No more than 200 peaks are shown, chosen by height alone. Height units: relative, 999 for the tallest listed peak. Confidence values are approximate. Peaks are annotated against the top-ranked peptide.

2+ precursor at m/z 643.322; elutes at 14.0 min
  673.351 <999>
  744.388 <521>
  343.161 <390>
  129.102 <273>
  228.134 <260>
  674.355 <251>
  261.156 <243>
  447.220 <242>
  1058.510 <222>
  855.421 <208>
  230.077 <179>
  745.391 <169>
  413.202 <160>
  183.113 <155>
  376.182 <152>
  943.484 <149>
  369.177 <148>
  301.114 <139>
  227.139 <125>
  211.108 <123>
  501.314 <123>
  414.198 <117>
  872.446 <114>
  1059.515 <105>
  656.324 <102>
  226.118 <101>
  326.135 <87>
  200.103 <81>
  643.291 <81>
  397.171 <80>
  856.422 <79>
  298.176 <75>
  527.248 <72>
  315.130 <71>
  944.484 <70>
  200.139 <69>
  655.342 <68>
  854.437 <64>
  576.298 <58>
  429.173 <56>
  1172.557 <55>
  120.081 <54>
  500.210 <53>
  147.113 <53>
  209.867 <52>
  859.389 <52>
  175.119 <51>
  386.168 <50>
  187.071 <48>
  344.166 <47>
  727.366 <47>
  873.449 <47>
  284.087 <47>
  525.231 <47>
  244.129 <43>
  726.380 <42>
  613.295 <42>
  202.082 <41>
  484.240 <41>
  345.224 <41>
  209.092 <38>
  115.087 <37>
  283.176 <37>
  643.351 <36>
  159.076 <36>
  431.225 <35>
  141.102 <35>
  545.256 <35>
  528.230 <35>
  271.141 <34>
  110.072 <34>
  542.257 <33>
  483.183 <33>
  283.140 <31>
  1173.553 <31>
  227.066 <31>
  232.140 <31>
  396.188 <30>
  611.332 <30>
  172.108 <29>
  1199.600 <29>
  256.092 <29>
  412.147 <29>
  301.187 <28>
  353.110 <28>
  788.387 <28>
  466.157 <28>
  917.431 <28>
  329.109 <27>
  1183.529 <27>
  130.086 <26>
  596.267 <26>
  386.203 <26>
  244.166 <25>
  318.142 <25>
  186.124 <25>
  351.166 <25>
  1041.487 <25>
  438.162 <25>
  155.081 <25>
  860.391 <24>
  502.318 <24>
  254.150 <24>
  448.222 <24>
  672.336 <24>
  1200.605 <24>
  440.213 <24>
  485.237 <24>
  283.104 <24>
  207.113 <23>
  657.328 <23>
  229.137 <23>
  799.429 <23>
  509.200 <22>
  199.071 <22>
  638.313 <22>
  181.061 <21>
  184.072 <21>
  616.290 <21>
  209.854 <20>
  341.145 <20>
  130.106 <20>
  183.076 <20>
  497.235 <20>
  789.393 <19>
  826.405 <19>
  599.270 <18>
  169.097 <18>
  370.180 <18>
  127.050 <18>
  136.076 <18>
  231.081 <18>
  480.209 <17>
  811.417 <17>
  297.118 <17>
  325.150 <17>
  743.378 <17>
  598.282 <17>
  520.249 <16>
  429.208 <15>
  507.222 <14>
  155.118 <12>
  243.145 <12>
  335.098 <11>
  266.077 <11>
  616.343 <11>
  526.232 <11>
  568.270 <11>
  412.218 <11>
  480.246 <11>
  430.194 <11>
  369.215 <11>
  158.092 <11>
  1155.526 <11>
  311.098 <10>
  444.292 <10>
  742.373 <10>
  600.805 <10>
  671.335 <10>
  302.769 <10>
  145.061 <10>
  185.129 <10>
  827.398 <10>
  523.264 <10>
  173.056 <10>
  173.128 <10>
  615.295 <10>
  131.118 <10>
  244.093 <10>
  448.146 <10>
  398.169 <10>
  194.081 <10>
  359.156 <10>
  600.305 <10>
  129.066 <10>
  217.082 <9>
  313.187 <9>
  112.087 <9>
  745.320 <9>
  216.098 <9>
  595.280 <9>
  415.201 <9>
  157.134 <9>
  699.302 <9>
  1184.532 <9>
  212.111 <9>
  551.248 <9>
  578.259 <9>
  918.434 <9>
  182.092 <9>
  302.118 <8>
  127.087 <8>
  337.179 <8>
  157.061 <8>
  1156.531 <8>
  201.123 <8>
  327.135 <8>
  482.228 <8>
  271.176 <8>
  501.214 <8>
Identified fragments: no ion series assigned
Leading candidate: no peptide assigned

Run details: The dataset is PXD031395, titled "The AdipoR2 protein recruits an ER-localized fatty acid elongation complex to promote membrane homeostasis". The study covers Caenorhabditis elegans and Homo sapiens. Experimental condition: strain: HEK293; material: cells; extract: anti-HA immunoprecipitate; method: Q Exactive HF, HCD. Cleaved with trypsin. Acquired with HCD fragmentation.